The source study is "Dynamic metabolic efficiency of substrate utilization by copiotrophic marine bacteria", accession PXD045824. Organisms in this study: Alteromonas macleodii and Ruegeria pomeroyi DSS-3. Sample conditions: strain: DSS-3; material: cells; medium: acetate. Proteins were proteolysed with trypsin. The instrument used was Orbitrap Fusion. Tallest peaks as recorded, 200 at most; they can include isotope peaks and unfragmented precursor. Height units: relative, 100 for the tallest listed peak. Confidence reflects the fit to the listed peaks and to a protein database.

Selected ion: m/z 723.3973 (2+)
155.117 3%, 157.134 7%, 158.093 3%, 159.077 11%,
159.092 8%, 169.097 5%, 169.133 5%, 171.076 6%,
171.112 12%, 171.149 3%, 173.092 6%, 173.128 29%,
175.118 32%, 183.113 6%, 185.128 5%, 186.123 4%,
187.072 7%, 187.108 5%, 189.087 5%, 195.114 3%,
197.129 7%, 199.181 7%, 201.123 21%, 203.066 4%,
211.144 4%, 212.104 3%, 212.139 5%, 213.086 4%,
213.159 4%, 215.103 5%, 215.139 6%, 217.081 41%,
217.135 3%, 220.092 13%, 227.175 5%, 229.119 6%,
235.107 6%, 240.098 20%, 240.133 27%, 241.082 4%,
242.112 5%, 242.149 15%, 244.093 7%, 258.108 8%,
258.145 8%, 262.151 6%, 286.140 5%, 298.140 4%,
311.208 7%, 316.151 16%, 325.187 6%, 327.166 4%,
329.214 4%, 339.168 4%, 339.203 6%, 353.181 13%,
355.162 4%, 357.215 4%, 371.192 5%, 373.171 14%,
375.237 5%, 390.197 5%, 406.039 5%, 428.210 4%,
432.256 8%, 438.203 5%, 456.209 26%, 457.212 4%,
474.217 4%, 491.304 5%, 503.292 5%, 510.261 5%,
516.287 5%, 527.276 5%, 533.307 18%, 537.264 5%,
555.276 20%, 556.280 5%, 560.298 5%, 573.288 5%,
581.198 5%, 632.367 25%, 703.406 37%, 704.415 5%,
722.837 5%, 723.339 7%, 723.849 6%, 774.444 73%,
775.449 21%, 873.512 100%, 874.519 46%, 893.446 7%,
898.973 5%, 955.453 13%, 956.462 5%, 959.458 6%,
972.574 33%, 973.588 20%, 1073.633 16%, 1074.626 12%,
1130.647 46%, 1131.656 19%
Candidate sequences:
1. TDVGTVVAAVTGLSR (0.99)
Mods: none
Theoretical neutral mass: 1444.7886 Da
Error: -5.9 ppm
Intensity explained: 67%
Precursor neutral mass: 1444.780 Da
Ion assignments:
- 175.118: y1
- 262.151: y2
- 375.237: y3
- 432.256: y4
- 533.307: y5
- 632.367: y6
- 703.406: y7
- 774.444: y8
- 873.512: y9
- 972.574: y10
- 1073.633: y11
- 1130.647: y12
- 217.081: b2
- 316.151: b3
- 373.171: b4
- 474.217: b5
- 573.288: b6
- 158.093: y1-NH3
- 298.140: b3-H2O
- 355.162: b4-H2O
- 456.209: b5-H2O
- 555.276: b6-H2O
- 189.087: a2
- 159.077: int. GT
- 171.112: int. VA
- 173.128: int. TV-CO
- 183.113: int. TV-H2O
- 187.108: int. DV-CO
- 201.123: int. TV
- 215.103: int. DV
- 240.133: int. VGT-H2O
- 242.149: int. VAA
- 258.145: int. VGT
- 357.215: int. VGTV
- 457.212: b5-H2O M+1
- 556.280: b6-H2O M+1
- 704.415: y7 M+1
- 775.449: y8 M+1
- 874.519: y9 M+1
- 1131.656: y12 M+1